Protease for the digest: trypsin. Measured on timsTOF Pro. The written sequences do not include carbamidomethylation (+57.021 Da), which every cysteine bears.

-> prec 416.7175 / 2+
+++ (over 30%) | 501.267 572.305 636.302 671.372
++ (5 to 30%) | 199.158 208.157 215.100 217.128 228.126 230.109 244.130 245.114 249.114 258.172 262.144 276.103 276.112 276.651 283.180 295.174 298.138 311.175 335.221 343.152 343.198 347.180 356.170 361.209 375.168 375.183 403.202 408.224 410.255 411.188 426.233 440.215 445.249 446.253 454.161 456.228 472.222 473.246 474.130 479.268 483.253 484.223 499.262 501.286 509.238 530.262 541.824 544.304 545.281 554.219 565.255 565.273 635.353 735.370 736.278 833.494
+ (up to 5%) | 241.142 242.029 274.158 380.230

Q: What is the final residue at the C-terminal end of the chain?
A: Lysine, symbol K.

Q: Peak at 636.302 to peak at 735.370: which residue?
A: Here the gap is 99.068, a match for valine (V) with its residue mass of 99.068.

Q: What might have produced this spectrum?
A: PVAGM(+15.99)VDK (confidence 99%)

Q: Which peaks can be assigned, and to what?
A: y2-H2O at 244.130, y2-NH3 at 245.114, y2 at 262.144, y3-H2O at 343.198, y3 at 361.209, b5-CH4SO at 408.224, b5 at 472.222, y5-CH4SO at 501.267, y6-CH4SO at 572.305, y6 at 636.302, y7-CH4SO at 671.372, y7 at 735.370